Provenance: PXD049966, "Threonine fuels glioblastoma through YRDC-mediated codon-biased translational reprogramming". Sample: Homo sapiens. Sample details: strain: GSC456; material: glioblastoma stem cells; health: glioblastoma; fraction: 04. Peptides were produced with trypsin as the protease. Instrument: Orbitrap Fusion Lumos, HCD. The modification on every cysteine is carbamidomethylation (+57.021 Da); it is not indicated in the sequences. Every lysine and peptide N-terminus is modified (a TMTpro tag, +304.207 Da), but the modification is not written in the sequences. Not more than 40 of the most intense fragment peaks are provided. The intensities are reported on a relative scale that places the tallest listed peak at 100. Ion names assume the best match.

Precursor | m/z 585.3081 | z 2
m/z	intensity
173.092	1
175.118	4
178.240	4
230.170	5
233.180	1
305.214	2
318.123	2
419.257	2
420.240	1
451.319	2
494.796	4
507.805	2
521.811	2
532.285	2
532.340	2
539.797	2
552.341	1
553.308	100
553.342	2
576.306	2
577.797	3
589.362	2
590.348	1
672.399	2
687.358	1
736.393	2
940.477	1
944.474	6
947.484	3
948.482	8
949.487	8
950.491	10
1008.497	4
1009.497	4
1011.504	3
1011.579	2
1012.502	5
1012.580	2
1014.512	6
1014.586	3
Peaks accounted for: 175.118 = y1; 305.214 = tag ion; 318.123 = y2-NH3; 419.257 = b1; 532.340 = b2; 553.308 = p-CH4SO(2+); 576.306 = p-H2O(2+); 589.362 = b3; 672.399 = b4-CH4SO; 687.358 = y6-CH4SO; 736.393 = b4
Call: NLGM[Oxidation]VCR [fairly high]
Molecular formula: C41[13C]7H85N13[15N]2O14S2 | Calculated monoisotopic mass: 1168.6017 Da | Cleavages seen: 5 of 6 | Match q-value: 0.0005 | Protein match: WASH complex subunit 5 (WASHC5, Q12768) | Taxon: Homo sapiens | Observed mass: 1168.602 Da | Order not fixed by the main ion series: V5-C6